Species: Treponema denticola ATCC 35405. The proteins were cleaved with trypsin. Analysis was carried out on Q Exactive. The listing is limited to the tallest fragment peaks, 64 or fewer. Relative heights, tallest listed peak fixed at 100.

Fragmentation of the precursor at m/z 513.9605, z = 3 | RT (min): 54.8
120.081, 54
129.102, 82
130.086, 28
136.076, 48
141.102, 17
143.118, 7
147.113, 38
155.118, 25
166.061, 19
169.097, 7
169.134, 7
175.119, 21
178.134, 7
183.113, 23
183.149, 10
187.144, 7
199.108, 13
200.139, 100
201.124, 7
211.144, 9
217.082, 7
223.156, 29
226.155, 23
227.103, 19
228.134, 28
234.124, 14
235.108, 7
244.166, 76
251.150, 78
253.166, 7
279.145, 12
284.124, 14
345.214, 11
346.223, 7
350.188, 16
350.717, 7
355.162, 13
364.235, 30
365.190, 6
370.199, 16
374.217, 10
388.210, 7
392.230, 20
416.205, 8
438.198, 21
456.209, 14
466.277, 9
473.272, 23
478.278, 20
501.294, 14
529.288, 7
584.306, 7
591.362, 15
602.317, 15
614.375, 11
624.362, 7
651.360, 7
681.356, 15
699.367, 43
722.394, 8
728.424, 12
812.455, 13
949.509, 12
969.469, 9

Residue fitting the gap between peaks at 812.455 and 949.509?
Observed difference: 137.054. Matching residue: histidine (H). Residue mass: 137.059.

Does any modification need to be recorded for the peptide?
None to report.

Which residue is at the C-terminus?
That is lysine (K).

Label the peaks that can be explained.
m/z 147.113: y1
m/z 244.166: y2
m/z 345.214: y3
m/z 473.272: y5
m/z 602.317: y6
m/z 699.367: y7
m/z 350.188: y7(2+)
m/z 812.455: y8
m/z 949.509: y9
m/z 228.134: b2
m/z 478.278: b4
m/z 591.362: b5
m/z 728.424: b6
m/z 129.102: y1-H2O
m/z 130.086: y1-NH3
m/z 226.155: y2-H2O
m/z 584.306: y6-H2O
m/z 681.356: y7-H2O
m/z 200.139: a2
m/z 284.124: internal-PEG
m/z 355.162: internal-PEGA
m/z 364.235: internal-IIH
m/z 388.210: internal-HLH
m/z 456.209: internal-PEGAT
m/z 501.294: internal-IHLH

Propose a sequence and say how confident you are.
NIIHLHLPEGATPK
Estimated confidence: high, 99%

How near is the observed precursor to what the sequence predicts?
Error +1.8 ppm vs. calculated m/z 513.9596.

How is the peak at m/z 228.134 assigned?
The identity of the m/z 228.134 peak is b2: the first 2 residues (NI), charge 1+.

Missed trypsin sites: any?
None present.